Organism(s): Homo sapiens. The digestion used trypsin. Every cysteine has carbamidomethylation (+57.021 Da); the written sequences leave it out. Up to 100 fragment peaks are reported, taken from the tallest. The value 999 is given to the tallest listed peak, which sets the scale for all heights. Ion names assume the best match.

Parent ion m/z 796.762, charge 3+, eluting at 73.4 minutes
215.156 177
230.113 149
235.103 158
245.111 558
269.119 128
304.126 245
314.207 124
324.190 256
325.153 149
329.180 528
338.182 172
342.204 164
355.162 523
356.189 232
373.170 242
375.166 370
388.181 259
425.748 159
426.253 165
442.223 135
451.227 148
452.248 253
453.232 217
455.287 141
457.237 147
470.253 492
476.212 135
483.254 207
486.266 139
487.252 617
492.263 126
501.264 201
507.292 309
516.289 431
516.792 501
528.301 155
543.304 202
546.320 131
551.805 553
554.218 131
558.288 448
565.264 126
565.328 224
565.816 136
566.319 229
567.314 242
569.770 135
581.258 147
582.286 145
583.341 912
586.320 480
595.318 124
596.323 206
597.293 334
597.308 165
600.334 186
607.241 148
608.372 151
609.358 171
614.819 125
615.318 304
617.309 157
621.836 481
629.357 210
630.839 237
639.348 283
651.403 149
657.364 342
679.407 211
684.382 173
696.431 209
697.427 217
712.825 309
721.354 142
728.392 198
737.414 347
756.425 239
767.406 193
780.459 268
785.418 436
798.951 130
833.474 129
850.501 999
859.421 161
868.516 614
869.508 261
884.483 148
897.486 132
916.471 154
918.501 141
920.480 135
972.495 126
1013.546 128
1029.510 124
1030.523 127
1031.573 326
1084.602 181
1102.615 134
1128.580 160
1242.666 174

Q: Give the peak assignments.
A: 230.113 = ASA internal, 245.111 = y2, 324.190 = b3-NH3, 329.180 = TQV internal, 342.204 = IVE internal, 355.162 = y3-H2O, 356.189 = QVQ internal, 373.170 = y3, 388.181 = GTTQ internal, 452.248 = b4-H2O, 453.232 = b4-NH3, 455.287 = IVEI internal, 457.237 = TQVQ internal, 470.253 = b4, 565.328 = b5-H2O, 566.319 = b5-NH3, 582.286 = y5-H2O, 583.341 = b5, 679.407 = b6-NH3, 696.431 = b6, 780.459 = b7-NH3, 850.501 = b8-H2O, 859.421 = y8, 868.516 = b8, 972.495 = y9, 1029.510 = y10, 1030.523 = y10 iso1, 1031.573 = b9, 1084.602 = b10-H2O, 1102.615 = b10, 1128.580 = y11, 1242.666 = b12-H2O

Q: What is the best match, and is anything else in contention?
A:
* QIVEILTAYASAVGIGTTQVQPE - 99%

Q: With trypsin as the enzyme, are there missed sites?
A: It has none.

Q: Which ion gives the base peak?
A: The annotation at m/z 850.501 is b8-H2O, which stands for the first 8 residues (QIVEILTA), charge 1+ after loss of water.

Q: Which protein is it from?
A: MICOS complex subunit MIC60 (IMMT, Q16891), residues 736 to 758.

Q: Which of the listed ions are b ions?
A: b4, b5, b6, b8, b9 and b10.